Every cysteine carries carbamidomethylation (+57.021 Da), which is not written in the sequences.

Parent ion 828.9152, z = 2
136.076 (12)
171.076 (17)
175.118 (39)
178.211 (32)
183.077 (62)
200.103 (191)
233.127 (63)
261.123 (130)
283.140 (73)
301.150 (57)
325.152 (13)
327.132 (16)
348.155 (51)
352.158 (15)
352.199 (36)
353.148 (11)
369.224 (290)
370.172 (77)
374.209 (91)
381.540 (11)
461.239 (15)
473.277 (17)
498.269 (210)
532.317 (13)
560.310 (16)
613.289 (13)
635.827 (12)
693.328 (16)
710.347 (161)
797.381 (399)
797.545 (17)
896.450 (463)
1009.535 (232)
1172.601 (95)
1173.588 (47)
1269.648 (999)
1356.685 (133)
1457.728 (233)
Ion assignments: 175.118 is y(1) | 369.224 is y(3) | 498.269 is y(4) | 613.289 is y(5) | 710.347 is y(6) | 797.381 is y(7) | 896.450 is y(8) | 1009.535 is y(9) | 1172.601 is y(10) | 1269.648 is y(11) | 1356.685 is y(12) | 1457.728 is y(13) | 200.103 is b(2) | 301.150 is b(3) | 352.199 is y(3)-NH3 | 693.328 is y(6)-NH3 | 183.077 is b(2)-NH3 | 283.140 is b(3)-H2O | 370.172 is b(4)-H2O | 233.127 is internal PY-CO | 261.123 is internal PY | 348.155 is internal SPY | 374.209 is internal PYI | 461.239 is internal SPYI | 473.277 is internal PYIV | 560.310 is internal PYIVS | 136.076 is immonium Y
Likeliest peptide: AQTSPYIVSPDEPPR [99%]
PTMs: none | Monoisotopic mass: 1655.8155 Da | Mass error: +0.2 ppm | Cleavages seen: 12 of 14 | Protein match: Secernin-3 (LOC113495543, A0A7E5VP53) | Species: Trichoplusia ni | Observed mass: 1655.816 Da | Stretches of unproven order: A1-Q2

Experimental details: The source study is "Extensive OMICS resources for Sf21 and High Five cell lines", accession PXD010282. Organisms in this study: Spodoptera frugiperda and Trichoplusia ni. Sample conditions: strain: High Five; material: cells; extract: tryptic peptides, high pH reversed-phase prefractionated; method: MaxQuant Andromeda peak list, HCD FTMS. Proteolysis was carried out with trypsin. The software merged each recognised isotope cluster into one peak at charge 1.